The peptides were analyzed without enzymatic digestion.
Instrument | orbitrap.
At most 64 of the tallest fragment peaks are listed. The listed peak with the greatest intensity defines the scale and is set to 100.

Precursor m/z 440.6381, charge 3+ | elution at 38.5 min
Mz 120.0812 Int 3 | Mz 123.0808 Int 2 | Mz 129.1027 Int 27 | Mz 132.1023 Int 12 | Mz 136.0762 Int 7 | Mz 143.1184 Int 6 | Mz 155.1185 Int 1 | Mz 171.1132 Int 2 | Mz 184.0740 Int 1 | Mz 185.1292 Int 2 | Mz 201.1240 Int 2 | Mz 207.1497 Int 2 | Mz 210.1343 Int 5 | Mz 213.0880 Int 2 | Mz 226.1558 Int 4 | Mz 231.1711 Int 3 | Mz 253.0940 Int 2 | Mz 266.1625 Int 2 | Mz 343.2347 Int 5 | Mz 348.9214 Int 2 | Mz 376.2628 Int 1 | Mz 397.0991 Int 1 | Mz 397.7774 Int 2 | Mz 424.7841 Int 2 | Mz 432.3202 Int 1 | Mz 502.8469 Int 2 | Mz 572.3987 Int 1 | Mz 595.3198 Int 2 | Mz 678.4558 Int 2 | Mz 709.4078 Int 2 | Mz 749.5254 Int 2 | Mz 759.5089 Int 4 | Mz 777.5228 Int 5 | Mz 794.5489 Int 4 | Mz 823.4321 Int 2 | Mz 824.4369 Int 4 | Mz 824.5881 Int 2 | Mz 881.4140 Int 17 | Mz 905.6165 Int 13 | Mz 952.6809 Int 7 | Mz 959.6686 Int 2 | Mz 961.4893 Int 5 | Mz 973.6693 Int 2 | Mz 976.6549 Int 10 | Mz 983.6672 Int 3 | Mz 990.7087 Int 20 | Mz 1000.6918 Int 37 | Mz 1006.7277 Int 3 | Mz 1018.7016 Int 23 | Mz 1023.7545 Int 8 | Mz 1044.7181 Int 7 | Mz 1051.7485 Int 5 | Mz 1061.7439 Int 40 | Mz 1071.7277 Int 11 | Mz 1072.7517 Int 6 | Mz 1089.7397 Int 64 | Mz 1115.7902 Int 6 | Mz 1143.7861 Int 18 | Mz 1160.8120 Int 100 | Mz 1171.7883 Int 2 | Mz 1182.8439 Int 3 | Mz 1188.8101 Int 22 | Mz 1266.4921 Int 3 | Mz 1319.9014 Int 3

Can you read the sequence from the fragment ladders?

Converting the precursor at m/z 440.6381 (3+) to neutral mass gives 1318.892 Da.

y series, reading in from the C-terminus, initial value water plus a proton (19.018):
y1 132.1023: +113.0845 = L/I
y2 231.1711: +99.0688 = V
y(n) 1182.8439: +951.6728 = a gap (residues unknown)
Last y -> MH+ (whole peptide): 137.06 = H

b-ion series, N-terminus onward, starting at 1.007 (a proton):
b2 266.1625: +265.1552 = possibly H + K
b(n) 678.4558: +412.2933 = a gap (residues unknown)
b(n) 777.5228: +99.0670 = V
b(n) 905.6165: +128.0937 = K
b(n) 1018.7016: +113.0851 = L/I
b(n) 1089.7397: +71.0381 = A
b(n) 1188.8101: +99.0704 = V
From the last b ion to the whole peptide (MH+, less water): 113.08 = L/I

b 266.1625 plus y 1182.8439 differs from the neutral mass plus two protons by 128.10 = K

So far the sequence reads HK{412.2933}VKLAVL, with masses in place of the unread parts. Mass does not tell L from I, so L stands for either.

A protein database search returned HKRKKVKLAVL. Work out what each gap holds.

412.2933 = RKK (calculated 412.291)
Total: 1318.893 Da calculated, 1318.892 Da from the precursor.

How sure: 99%
Peak identities:
ion	m/z
y1	132.1023
y2	231.1711
b2	266.1625
b5	678.4558
a6	749.5254
b6-H2O	759.5089
b6	777.5228
b7	905.6165
a8	990.7087
b8-H2O	1000.6918
b8	1018.7016
a9	1061.7439
b9-H2O	1071.7277
b9	1089.7397
a10	1160.8120
b10-NH3	1171.7883
y10	1182.8439
b10	1188.8101
precursor	1319.9014